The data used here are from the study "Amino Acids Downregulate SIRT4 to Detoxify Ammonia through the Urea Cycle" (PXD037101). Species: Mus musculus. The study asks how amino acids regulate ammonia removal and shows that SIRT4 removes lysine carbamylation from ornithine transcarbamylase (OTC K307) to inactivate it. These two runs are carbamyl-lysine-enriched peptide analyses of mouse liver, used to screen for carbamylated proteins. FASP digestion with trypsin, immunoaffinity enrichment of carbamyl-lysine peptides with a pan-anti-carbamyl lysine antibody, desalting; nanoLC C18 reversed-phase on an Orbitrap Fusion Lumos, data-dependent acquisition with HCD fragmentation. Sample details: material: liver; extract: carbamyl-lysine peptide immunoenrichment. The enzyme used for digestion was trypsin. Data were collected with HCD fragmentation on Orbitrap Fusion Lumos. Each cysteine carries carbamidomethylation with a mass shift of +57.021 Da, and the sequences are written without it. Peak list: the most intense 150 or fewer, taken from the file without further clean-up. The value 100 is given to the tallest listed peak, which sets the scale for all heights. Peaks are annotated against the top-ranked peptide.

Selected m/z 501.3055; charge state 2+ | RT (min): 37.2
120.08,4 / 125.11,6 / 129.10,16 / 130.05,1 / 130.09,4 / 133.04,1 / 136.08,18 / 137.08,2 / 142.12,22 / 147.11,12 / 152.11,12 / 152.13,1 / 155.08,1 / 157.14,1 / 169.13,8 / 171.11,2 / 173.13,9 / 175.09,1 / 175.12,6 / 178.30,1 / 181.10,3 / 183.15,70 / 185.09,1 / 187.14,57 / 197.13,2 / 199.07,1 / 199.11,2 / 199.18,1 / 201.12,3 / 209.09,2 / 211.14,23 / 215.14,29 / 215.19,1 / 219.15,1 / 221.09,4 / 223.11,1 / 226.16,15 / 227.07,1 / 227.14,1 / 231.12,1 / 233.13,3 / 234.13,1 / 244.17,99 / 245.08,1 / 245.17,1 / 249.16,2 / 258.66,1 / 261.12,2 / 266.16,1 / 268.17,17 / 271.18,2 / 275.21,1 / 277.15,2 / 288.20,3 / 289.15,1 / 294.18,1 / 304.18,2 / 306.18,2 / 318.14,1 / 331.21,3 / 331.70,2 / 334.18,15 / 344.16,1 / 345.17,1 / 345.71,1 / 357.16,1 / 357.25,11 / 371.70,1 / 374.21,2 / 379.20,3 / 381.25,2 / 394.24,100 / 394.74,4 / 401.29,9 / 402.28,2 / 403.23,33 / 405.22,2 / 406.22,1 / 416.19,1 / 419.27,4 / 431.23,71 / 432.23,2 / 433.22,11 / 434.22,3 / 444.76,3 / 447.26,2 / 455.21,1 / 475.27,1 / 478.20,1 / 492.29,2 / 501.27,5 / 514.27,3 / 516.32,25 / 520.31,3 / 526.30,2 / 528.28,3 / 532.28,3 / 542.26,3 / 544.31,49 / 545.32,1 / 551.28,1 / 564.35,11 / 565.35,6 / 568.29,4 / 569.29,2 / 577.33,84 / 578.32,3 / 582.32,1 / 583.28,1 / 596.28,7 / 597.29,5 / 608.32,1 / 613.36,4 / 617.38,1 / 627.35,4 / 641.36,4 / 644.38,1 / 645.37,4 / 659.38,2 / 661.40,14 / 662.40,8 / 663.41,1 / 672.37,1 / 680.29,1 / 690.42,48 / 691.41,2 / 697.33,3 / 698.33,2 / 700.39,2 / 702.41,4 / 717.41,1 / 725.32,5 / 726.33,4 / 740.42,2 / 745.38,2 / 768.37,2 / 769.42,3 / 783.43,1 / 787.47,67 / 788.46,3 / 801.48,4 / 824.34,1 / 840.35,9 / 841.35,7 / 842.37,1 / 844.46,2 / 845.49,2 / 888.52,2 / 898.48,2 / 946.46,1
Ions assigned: 147.11 y1 +K | 244.17 y2 +P | 357.25 y3 +I | 520.31 y4 +Y | 577.33 y5 +G | 690.42 y6 +I | 345.71 y6 2+ | 787.47 y7 +P | 394.24 y7 2+ | 888.52 y8 +T | 444.76 y8 2+ | 215.14 b2 +LT | 129.10 y1-H2O | 130.09 y1-NH3 | 226.16 y2-H2O | 227.14 y2-NH3 | 197.13 b2-H2O | 294.18 b3-H2O | 627.35 b6-H2O | 187.14 a2 | 171.11 IG internal | 181.10 TP-H2O internal | 183.15 PI-CO internal | 199.11 TP internal | 211.14 PI internal | 221.09 GY internal | 249.16 YI-CO internal | 268.17 PIG internal | 277.15 YI internal | 334.18 IGY internal | 374.21 YIP internal | 431.23 PIGY internal | 447.26 IGYI internal | 544.31 PIGYI internal | 641.36 PIGYIP internal | 136.08 imm(Y) | 137.08 imm(Y) isotope | 394.74 y7 2+ isotope | 432.23 PIGY internal isotope | 545.32 PIGYI internal isotope | 788.46 y7 isotope
Hits:
- LTPIGYIPK [firm, 99%]
Calculated mass: 1000.5957 Da
Precursor error: +0.7 ppm
Share of listed intensity explained: 69%
Bonds covered: 8 of 8
Protein: Phosphoenolpyruvate carboxykinase, cytosolic [GTP] (Pck1, Q9Z2V4)
Neutral mass: 1000.596 Da
Probably mixed in: RFEYEDPYLIR (3+, m/z 500.92): 175.12 y1 | 288.20 y2 | 304.18 b2 | 401.29 y3 | 433.22 b3 | 564.35 y4 | 596.28 b4 | 661.40 y5 | 725.32 b5 | 840.35 b6